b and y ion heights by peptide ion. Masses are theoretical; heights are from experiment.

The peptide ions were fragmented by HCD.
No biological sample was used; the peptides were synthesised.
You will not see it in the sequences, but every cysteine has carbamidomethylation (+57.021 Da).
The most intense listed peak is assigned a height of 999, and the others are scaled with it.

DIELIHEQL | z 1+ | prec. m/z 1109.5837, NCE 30
229.118 = 100 = b2
358.161 = 649 = b3
471.245 = 629 = b4
526.262 = 999 = y4
584.329 = 260 = b5
639.346 = 160 = y5
721.388 = 450 = b6
752.430 = 90 = y6
850.430 = 420 = b7
978.489 = 250 = b8

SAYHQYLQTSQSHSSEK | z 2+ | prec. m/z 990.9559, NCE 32
363.187 = 80 = y3
450.219 = 140 = y4
459.199 = 210 = b4
587.257 = 360 = b5
674.310 = 100 = y6
750.321 = 210 = b6
802.369 = 50 = y7
809.866 = 60 = b14(2+)
830.390 = 230 = y14(2+)
863.405 = 140 = b7
889.401 = 80 = y8
911.921 = 60 = y15(2+)
917.903 = 40 = b16(2+)
991.463 = 999 = b8
1092.511 = 30 = b9
1118.507 = 100 = y10
1231.591 = 210 = y11
1307.601 = 20 = b11
1394.634 = 290 = b12
1522.713 = 130 = y13

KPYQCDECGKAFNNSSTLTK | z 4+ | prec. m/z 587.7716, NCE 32
147.113 = 458 = y1
226.155 = 500 = b2
248.160 = 541 = y2
361.245 = 250 = y3
389.218 = 166 = b3
396.671 = 125 = b6(2+)
461.192 = 83 = b7(2+)
462.292 = 458 = y4
517.277 = 374 = b4
549.324 = 999 = y5
634.336 = 166 = y12(2+)
636.356 = 374 = y6
669.284 = 166 = b11(2+)
677.308 = 250 = b5
714.351 = 707 = y13(2+)
742.818 = 166 = b12(2+)
750.399 = 208 = y7
792.334 = 416 = b6
799.840 = 291 = b13(2+)
836.386 = 83 = y15(2+)
856.861 = 166 = b14(2+)
921.377 = 250 = b7
1011.511 = 166 = y9
1082.548 = 166 = y10

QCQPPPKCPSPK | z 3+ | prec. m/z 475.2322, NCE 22
244.166 = 30 = y2
289.096 = 60 = b2
407.218 = 40 = y7(2+)
428.250 = 40 = y4
455.744 = 240 = y8(2+)
504.271 = 999 = y9(2+)
568.300 = 90 = y10(2+)
588.281 = 20 = y5
648.315 = 70 = y11(2+)
813.429 = 20 = y7

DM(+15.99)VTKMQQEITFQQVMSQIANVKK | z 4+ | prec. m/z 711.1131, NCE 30
147.113 = 300 = y1
263.070 = 999 = b2
275.208 = 160 = y2
362.138 = 180 = b3
374.276 = 60 = y3
425.694 = 30 = b7(2+)
444.269 = 100 = y8(2+)
463.186 = 70 = b4
488.319 = 140 = y4
489.723 = 120 = b8(2+)
509.789 = 160 = y9(2+)
554.244 = 350 = b9(2+)
559.356 = 290 = y5
578.991 = 50 = y15(3+)
610.786 = 50 = b10(2+)
623.353 = 130 = y11(2+)
661.310 = 230 = b11(2+)
672.440 = 190 = y6
687.382 = 180 = y12(2+)
722.321 = 60 = b6
760.916 = 290 = y13(2+)
793.756 = 100 = y20(3+)
798.873 = 50 = b13(2+)
811.440 = 669 = y14(2+)
827.438 = 350 = y21(3+)
850.380 = 90 = b7
860.461 = 490 = y22(3+)
862.903 = 110 = b14(2+)
867.982 = 410 = y15(2+)
887.531 = 579 = y8
932.503 = 220 = y16(2+)
996.533 = 130 = y17(2+)
1018.571 = 569 = y9
1107.481 = 90 = b9
1117.640 = 190 = y10
1245.698 = 90 = y11